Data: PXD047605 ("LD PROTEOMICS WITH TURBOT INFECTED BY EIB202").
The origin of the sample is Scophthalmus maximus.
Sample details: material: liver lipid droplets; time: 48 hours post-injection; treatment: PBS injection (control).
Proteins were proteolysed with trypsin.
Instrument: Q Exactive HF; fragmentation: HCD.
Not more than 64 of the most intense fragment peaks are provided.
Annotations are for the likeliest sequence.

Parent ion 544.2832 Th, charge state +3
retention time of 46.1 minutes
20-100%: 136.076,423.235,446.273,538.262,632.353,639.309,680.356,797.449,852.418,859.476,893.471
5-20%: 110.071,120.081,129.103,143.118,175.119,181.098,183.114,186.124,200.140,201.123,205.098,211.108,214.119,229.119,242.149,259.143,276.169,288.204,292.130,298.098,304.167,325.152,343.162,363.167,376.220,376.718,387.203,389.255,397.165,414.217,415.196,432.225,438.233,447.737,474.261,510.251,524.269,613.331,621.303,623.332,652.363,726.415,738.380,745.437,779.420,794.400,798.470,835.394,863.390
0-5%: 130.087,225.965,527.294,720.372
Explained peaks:
ion	m/z
y1	175.119
y2	276.169
y3	423.235
y4	538.262
y5	639.309
y6	738.380
y7	852.418
b3	397.165
b4	510.251
b5	623.332
b6	680.356
b7	779.420
b8	893.471
y2-NH3	259.143
y5-H2O	621.303
y6-H2O	720.372
y7-NH3	835.394
b8-H2O++	438.233
a6	652.363
internal VT-H2O	183.114
internal VN-CO	186.124
internal VT	201.123
internal VN	214.119
internal C[Carbamidomethyl]H	298.098
internal C[Carbamidomethyl]HLL	524.269
immonium H	110.071
immonium F	120.081
Call: VC[Carbamidomethyl]HLLGVNVTDFTR, 99%
Modifications: carbamidomethylation on C2 | Elemental formula: C71H115N21O21S | Precursor mass error: -1.2 ppm | Bonds covered: 11 of 13 | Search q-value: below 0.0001 | Order not fixed by the main ion series: V1-H3